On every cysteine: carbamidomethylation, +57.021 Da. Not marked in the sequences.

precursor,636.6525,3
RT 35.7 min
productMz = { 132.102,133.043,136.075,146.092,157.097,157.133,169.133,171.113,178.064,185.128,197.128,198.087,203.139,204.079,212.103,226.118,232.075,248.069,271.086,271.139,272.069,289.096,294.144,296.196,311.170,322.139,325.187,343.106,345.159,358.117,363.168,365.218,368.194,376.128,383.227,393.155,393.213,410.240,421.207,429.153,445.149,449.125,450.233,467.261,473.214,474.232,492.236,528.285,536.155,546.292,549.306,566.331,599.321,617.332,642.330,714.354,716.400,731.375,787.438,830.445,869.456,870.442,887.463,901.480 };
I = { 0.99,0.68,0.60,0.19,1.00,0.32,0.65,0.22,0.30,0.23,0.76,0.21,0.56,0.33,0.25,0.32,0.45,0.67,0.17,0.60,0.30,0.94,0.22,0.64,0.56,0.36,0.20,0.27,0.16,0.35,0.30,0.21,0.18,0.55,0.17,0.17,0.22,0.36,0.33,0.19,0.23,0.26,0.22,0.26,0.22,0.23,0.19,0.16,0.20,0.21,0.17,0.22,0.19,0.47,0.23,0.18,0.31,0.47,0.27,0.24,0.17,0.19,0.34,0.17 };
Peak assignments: [(157.097, "b2"), (132.102, "y1"), (133.043, "C(cam) immonium"), (296.196, "PVV internal"), (136.075, "Y immonium"), (271.139, "b3"), (203.139, "y2"), (311.170, "VNP internal"), (376.128, "SCQ internal"), (617.332, "PVVSYA internal"), (410.240, "VNPV internal"), (322.139, "SYA internal"), (358.117, "SCQ-H2O internal"), (887.463, "b9"), (421.207, "VSYA internal"), (363.168, "y3"), (449.125, "CQC internal"), (467.261, "b5"), (185.128, "y2-H2O"), (473.214, "y4-H2O"), (566.331, "b6"), (450.233, "b5-NH3"), (546.292, "PVVSY internal"), (536.155, "SCQC internal"), (870.442, "b9-NH3"), (368.194, "b4"), (549.306, "b6-NH3"), (869.456, "b9-H2O"), (383.227, "PVVS internal"), (345.159, "y3-H2O")]
Proposed sequence: GVNPVVSYAVALSCQCAL, probability 99%
Modifications: only the fixed ones; Molecular formula: C82H134N22O26S2; Calculated monoisotopic mass: 1906.9281 Da; Precursor error: +4.0 ppm; Precursor neutral mass: 1906.936 Da; Residues the ladder does not order: G1-V2, S7-A9, V10-Q15

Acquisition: Biological source: Homo sapiens. Proteolysis was carried out with trypsin. Instrument = Q Exactive; fragmentation = HCD.